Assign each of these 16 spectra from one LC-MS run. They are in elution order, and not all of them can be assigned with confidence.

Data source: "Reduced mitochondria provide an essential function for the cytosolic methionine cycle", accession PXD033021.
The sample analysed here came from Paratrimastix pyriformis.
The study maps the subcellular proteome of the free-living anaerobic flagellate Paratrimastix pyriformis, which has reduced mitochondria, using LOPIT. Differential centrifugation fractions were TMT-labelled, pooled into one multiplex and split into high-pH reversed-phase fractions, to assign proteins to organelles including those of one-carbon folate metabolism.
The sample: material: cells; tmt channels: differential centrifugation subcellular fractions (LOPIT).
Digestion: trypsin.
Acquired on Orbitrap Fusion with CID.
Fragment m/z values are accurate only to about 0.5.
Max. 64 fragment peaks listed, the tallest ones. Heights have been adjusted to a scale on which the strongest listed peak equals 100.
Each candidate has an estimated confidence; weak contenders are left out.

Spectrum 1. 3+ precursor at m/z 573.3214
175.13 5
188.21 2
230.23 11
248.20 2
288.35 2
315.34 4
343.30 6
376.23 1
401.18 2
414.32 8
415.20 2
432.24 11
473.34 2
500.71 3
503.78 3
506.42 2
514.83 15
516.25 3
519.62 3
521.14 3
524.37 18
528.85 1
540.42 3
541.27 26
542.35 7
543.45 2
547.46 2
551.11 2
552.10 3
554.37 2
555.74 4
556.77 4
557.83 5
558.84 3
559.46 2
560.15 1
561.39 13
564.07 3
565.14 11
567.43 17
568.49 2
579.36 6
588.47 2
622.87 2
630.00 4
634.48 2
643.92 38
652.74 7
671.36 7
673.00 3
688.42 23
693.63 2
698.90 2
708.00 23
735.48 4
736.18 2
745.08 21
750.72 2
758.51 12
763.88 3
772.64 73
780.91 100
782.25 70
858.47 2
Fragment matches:
  175.13 y1
  432.24 y3
  561.39 y4
  688.42 y9^2
  343.30 b1
  414.32 b2
  671.36 b4
  514.83 b5^2
  579.36 b6^2
  643.92 b7^2
  708.00 b8^2
  772.64 b9^2
  315.34 a1
  524.37 b3-H2O or y6^2
  567.43 p-H2O^3
  415.20 b2 isotope
Possible peptides:
* [TMT6plex]-LAQEK[TMT6plex]EEQER | very strong
Matched intensity: 43%
From protein: Uncharacterized protein (PAPYR_6005, A0ABQ8UGD1)
Taxon: Paratrimastix pyriformis
Observed mass: 1716.942 Da

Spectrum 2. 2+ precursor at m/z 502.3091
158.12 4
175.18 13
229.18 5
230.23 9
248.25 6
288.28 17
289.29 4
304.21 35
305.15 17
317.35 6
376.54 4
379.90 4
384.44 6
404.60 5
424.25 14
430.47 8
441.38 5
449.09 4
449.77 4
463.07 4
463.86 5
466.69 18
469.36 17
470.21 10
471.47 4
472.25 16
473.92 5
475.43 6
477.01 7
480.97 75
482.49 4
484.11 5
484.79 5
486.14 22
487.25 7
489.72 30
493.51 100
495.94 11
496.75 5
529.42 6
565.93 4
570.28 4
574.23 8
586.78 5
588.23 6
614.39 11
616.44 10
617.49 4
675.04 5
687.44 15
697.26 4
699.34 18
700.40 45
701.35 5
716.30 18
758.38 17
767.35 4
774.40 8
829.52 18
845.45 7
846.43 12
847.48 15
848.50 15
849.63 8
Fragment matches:
  175.18 y1
  475.43 y5
  529.42 b3
  616.44 b4
  758.38 b6
  829.52 b7
  158.12 y1-NH3
  687.44 y7 or b5
  493.51 p-H2O^2
  617.49 b4 isotope
Possible peptides:
* [TMT6plex]-SIVSAAAR | strong
Matched intensity: 24%
From protein: Tubulin--tyrosine ligase-like protein 5 (PAPYR_2382, A0ABQ8USA3)
Taxon: Paratrimastix pyriformis
Observed mass: 1002.604 Da

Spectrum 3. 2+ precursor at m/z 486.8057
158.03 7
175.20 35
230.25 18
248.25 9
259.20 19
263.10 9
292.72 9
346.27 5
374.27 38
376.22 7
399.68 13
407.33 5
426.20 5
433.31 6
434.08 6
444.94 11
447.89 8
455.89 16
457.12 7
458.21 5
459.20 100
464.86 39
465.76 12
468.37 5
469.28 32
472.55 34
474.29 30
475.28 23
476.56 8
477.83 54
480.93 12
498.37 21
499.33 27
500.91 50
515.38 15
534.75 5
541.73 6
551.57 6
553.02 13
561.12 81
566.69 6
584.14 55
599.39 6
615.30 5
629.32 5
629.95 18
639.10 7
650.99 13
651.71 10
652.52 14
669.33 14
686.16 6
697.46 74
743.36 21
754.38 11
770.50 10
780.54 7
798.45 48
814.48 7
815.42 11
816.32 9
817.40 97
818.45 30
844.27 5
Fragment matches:
  175.20 y1
  599.39 y5
  374.27 b2
  697.46 b5
  798.45 b6
  158.03 y1-NH3
  468.37 y4-H2O
  469.28 b3-H2O
  780.54 b6-H2O
  346.27 a2
  459.20 a3
  259.20 a1 or y2-NH3
  669.33 y6-NH3 or a5
  477.83 p-H2O^2
Possible peptides:
* [TMT6plex]-GSLPLTR | moderate
Observed mass: 971.597 Da

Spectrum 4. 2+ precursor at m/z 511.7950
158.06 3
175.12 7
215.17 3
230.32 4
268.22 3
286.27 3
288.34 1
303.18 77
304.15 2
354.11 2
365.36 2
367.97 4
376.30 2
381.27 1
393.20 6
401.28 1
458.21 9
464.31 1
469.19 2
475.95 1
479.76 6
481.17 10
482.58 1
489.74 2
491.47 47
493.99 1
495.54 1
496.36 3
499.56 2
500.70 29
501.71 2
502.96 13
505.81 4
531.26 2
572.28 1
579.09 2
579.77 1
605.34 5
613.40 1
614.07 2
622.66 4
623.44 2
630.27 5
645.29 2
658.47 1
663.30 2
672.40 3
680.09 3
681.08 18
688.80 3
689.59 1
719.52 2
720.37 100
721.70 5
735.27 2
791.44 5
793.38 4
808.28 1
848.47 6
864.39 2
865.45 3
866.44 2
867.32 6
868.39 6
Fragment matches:
  175.12 y1
  303.18 y3
  531.26 y5
  630.27 y6
  393.20 b1
  605.34 b3
  720.37 b4
  791.44 b5
  848.47 b6
  158.06 y1-NH3
  215.17 y2-NH3
  502.96 p-H2O^2
Possible peptides:
* [TMT6plex]-YVIDAGR | strong
Matched intensity: 51%
From protein: ATP-dependent RNA helicase DEAH13 (PAPYR_4964, A0ABQ8UIW9)
Taxon: Paratrimastix pyriformis
Observed mass: 1021.575 Da

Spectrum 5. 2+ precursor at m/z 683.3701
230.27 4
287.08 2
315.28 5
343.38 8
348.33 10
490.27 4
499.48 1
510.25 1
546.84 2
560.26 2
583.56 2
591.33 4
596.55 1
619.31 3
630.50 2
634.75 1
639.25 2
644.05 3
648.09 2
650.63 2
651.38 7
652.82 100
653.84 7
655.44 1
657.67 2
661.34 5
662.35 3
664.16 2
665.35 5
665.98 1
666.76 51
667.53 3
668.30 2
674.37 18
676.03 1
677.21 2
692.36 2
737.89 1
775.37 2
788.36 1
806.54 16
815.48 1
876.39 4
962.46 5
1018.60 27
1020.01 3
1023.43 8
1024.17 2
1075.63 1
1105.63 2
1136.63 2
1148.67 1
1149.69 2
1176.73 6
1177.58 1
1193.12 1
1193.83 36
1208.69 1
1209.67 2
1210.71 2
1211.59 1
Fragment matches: no ion series assigned
Possible peptides: unidentified
Observed mass: 1364.726 Da

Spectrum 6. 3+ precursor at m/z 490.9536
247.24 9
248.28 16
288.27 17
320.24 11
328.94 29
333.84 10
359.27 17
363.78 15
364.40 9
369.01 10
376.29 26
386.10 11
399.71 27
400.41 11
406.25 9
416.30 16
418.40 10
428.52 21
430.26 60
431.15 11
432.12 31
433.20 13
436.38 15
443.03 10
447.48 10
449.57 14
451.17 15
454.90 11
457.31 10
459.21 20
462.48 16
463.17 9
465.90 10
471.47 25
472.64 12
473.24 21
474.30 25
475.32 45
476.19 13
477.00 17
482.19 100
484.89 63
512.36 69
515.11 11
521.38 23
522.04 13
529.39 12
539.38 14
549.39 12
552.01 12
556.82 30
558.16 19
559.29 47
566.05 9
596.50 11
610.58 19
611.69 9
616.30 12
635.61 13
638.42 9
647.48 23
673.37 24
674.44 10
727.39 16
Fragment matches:
  288.27 y2
  359.27 y3
  430.26 y4
  529.39 y5
  616.30 y6
  673.37 y7
  559.29 b3
  727.39 b5
  521.38 b9^2
  556.82 b10^2
  484.89 p-H2O^3
  431.15 y4 isotope
  674.44 y7 isotope
Possible peptides:
* [TMT6plex]-TDLPAAGSVAALR | strong
Matched intensity: 27%
From protein: Uncharacterized protein (PAPYR_6531, A0ABQ8UEZ3)
Taxon: Paratrimastix pyriformis
Observed mass: 1469.839 Da

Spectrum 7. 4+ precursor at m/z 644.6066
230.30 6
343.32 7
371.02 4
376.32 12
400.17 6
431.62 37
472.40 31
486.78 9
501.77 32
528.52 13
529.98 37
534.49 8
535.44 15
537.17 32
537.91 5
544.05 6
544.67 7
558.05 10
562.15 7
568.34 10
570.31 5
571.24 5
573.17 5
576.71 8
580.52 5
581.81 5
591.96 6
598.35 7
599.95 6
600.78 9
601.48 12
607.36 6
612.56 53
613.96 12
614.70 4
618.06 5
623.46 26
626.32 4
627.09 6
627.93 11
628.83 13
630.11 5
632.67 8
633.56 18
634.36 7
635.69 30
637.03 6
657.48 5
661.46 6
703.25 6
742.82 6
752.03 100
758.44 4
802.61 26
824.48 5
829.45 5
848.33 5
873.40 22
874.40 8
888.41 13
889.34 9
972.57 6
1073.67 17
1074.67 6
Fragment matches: no ion series assigned
Possible peptides: none found
Observed mass: 2574.397 Da

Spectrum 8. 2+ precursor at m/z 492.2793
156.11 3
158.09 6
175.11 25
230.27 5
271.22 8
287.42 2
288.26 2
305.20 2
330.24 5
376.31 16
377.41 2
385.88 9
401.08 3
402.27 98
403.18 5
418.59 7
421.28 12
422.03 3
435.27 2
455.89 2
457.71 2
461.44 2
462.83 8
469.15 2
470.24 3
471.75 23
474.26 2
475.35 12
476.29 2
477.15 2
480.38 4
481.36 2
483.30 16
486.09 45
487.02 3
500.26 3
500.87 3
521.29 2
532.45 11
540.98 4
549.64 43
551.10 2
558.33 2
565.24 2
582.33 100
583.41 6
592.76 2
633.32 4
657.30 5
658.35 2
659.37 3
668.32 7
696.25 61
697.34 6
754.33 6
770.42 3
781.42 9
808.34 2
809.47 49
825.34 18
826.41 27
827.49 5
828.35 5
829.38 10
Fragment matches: no ion series assigned
Possible peptides: no confident match
Observed mass: 982.544 Da

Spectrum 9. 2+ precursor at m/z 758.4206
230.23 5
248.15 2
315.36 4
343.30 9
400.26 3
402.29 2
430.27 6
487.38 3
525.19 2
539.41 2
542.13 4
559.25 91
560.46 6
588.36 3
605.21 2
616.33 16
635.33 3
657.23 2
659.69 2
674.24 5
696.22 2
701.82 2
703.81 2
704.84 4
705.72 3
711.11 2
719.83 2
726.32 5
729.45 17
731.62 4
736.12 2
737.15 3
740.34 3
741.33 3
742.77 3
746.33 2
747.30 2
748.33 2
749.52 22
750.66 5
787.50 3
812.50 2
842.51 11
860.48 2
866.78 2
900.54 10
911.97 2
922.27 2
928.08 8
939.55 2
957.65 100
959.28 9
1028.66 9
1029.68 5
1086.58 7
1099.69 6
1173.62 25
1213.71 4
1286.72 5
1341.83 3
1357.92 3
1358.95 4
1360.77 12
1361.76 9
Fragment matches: no ion series assigned
Possible peptides: unidentified
Observed mass: 1514.827 Da

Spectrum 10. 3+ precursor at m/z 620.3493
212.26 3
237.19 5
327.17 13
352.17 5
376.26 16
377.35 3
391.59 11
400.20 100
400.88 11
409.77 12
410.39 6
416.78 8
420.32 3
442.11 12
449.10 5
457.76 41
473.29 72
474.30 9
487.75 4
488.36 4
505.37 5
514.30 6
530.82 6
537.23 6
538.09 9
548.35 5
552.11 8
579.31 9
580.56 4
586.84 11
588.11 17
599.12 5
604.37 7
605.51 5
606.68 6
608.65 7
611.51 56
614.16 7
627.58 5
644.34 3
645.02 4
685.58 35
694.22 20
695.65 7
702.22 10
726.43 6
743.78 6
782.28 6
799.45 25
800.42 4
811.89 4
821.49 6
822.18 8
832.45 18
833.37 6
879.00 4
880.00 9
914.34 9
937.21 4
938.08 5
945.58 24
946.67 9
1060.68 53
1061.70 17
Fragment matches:
  685.58 y6
  832.45 y7
  416.78 y7^2
  945.58 y8
  473.29 y8^2
  702.22 y12^2
  914.34 b6
  457.76 b6^2
  588.11 b8^2 or y5
  833.37 y7 isotope
  946.67 y8 isotope
Possible peptides:
* [TMT6plex]-LLTEDLIFPGPC[Carbamidomethyl]VR | weak
Observed mass: 1858.026 Da

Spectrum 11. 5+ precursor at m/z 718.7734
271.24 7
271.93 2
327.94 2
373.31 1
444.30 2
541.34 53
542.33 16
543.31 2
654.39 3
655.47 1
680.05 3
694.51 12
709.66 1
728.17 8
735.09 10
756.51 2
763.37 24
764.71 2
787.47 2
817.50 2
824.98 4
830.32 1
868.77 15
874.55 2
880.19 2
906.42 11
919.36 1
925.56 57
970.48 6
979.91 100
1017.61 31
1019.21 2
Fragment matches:
  444.30 y4
  541.34 y5
  271.24 y5^2
  654.39 y6
  817.50 y7
  874.55 y8
  824.98 b20^3
  906.42 b22^3
  925.56 b23^3
  979.91 b24^3
  1017.61 b25^3
  970.48 y9-NH3
  728.17 y19-H2O^3
  868.77 y15^2 or b21^3
  542.33 y5 isotope
  655.47 y6 isotope
Possible peptides:
* [TMT6plex]-GVESINEATFLHTEPHHDDIMLGYLPAVVR | strong
Matched intensity: 82%
From protein: Glucosamine-6-phosphate deaminase (PAPYR_5649, A0ABQ8UHG3)
Taxon: Paratrimastix pyriformis
Observed mass: 3588.831 Da

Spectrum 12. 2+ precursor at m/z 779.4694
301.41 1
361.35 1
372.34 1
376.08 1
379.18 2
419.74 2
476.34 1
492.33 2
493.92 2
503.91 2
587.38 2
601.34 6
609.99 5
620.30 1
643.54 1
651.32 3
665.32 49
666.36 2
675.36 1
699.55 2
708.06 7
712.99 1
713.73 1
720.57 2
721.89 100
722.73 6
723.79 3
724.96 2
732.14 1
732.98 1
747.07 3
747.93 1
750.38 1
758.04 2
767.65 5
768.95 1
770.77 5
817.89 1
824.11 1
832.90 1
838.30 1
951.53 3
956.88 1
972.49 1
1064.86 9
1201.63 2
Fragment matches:
  951.53 b7
  1064.86 b8
  601.34 b9^2
  665.32 b10^2
  721.89 b11^2
Possible peptides:
* [TMT6plex]-AAPLQQILHQLP | strong
Matched intensity: 66%
From protein: U6 snRNA-associated Sm-like protein LSm8 (LSM8, A0ABQ8UC49)
Taxon: Paratrimastix pyriformis
Observed mass: 1556.924 Da

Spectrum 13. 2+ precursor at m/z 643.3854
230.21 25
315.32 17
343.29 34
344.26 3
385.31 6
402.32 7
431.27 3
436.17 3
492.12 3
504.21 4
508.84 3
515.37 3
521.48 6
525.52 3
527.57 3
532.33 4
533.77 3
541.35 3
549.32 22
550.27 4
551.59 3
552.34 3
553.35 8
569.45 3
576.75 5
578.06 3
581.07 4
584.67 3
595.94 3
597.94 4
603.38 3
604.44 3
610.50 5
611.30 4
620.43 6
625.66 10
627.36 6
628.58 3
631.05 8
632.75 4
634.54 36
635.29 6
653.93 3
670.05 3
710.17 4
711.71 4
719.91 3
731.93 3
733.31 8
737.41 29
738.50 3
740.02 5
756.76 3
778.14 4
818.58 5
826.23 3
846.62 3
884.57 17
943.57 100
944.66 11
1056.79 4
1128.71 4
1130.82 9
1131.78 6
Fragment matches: no ion series assigned
Possible peptides: no confident match
Observed mass: 1284.756 Da

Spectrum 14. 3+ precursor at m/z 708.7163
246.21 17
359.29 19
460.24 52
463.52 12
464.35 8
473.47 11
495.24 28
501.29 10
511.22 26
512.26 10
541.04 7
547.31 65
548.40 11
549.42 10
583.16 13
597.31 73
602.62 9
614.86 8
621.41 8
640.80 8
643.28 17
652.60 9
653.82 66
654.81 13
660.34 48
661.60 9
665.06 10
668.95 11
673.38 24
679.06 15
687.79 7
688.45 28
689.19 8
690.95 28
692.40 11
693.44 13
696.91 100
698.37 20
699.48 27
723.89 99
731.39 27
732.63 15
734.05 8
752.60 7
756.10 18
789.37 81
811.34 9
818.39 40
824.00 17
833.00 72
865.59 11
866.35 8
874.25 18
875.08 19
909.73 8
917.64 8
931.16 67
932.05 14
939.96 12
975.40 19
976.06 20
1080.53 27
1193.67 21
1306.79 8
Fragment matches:
  246.21 y2
  359.29 y3
  460.24 y4
  547.31 y5
  660.34 y6
  731.39 y7
  818.39 y8
  1080.53 b8
  1193.67 b9
  597.31 b9^2
  1306.79 b10
  653.82 b10^2
  789.37 b13^2
  833.00 b14^2
  939.96 b16^2
  975.40 b17^2
  688.45 b11-H2O^2
  723.89 b12-H2O^2
  824.00 b14-H2O^2
  931.16 b16-H2O^2
  548.40 y5 isotope
Possible peptides:
* [TMT6plex]-QGGLGDC[Carbamidomethyl]YLISALSTLAR | very strong
Matched intensity: 57%
From protein: Calpain-type cysteine protease (PAPYR_4919, A0ABQ8UMA2)
Taxon: Paratrimastix pyriformis
Observed mass: 2123.127 Da

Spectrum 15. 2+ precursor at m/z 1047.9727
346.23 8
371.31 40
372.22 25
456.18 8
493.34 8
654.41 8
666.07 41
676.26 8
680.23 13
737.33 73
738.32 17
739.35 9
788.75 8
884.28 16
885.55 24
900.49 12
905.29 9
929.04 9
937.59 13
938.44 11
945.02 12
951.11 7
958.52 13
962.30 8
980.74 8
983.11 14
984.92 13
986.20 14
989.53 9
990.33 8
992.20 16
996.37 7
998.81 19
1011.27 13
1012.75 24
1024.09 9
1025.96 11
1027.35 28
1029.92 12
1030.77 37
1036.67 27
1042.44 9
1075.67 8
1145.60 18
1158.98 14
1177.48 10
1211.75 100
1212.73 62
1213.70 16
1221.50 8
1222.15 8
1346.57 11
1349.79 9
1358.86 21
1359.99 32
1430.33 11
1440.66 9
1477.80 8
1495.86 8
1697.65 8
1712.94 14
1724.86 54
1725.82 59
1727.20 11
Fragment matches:
  371.31 y3
  900.49 y8
  1211.75 y11
  1358.86 y12
  680.23 y12^2
  666.07 b5
  737.33 b6
  884.28 b7
  1724.86 b15
  996.37 y9-NH3
  1177.48 b10-H2O
  738.32 b6 isotope
  1212.73 y11 isotope
  1725.82 b15 isotope
Possible peptides:
* [Acetyl]-MDDDFAFPTLDDADIPVR | moderate
Observed mass: 2093.931 Da

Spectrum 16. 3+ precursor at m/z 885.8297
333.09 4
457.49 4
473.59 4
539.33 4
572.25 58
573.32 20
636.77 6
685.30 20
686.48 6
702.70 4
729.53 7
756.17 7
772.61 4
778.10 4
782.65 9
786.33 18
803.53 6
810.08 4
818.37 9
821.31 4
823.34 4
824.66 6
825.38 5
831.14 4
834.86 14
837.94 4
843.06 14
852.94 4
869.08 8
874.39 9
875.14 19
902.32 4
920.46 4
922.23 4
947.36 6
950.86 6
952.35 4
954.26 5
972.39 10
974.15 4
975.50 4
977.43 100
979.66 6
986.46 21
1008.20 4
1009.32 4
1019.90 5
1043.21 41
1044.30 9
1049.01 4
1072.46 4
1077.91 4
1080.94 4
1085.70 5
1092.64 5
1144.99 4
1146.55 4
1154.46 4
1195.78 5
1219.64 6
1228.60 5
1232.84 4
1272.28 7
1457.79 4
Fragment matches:
  333.09 y3
  572.25 y6
  685.30 y7
  972.39 y10
  818.37 b6
  1457.79 b11
  786.33 b12^2
  986.46 b16^2
  977.43 b16-H2O^2
  573.32 y6 isotope
  686.48 y7 isotope
Possible peptides:
* [TMT6plex]-LAVSAFPDQLWILDTALPAATGR | strong
Matched intensity: 45%
From protein: Cleavage/polyadenylation specificity factor A subunit C-terminal domain-containing protein (PAPYR_2416, A0ABQ8UUY1)
Taxon: Paratrimastix pyriformis
Observed mass: 2654.467 Da